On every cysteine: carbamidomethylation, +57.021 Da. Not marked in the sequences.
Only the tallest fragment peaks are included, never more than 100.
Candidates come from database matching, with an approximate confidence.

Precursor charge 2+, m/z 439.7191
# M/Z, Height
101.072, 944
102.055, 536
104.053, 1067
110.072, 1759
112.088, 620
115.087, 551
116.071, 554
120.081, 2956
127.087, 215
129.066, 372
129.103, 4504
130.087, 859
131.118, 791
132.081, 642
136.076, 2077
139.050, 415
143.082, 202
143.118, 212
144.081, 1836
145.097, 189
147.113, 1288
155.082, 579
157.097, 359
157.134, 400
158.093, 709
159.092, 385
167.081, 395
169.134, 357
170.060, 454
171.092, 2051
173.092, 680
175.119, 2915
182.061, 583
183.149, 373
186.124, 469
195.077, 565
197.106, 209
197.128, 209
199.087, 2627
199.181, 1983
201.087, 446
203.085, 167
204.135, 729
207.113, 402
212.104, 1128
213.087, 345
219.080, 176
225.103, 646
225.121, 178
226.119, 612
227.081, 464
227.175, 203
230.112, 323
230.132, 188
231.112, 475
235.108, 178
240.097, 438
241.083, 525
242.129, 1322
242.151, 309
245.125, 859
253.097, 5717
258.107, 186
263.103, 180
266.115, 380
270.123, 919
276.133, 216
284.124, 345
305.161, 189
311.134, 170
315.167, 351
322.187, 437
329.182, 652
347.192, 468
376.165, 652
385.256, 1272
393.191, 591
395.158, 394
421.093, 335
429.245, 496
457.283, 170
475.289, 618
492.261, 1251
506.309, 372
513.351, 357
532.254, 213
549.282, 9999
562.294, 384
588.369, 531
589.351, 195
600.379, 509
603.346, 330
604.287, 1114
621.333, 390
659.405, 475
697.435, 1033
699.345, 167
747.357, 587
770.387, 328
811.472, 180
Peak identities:
120.081: imm(F)
175.119: y(1)
101.072: a(1)
158.093: y(1)-NH3
112.088: imm(R-NH3)
102.055: imm(E)
241.083: b(2)-NH3
240.097: b(2)-H2O
322.187: y(2)
621.333: y(5)
506.309: y(4)
230.112: a(2)
305.161: y(2)-NH3
258.107: b(2)
Top hit: QEDAIFR
Match probability: 0.90
Theoretical neutral mass: 877.4294 Da | Cleavages seen: 4 of 6 | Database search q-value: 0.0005 | Protein match: 5'-3' exoribonuclease 2 (exr-1, Q8WZX5) | Position in protein: 405-411 | Observed mass: 877.424 Da

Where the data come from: The sample is from Neurospora crassa. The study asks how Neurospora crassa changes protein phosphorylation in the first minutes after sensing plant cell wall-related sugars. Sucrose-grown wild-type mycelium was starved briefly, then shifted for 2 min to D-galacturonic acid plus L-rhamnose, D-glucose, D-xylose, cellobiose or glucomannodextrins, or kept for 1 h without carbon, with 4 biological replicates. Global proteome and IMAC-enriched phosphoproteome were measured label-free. Recorded for this sample: strain: FGSC 2489; genotype: wild type; medium: Vogel's salts, pre-grown on 2% sucrose; treatment: D-galacturonic acid + L-rhamnose; dose: 1 mM each; time: 2 minute. Protease: trypsin. Instrument: Q Exactive.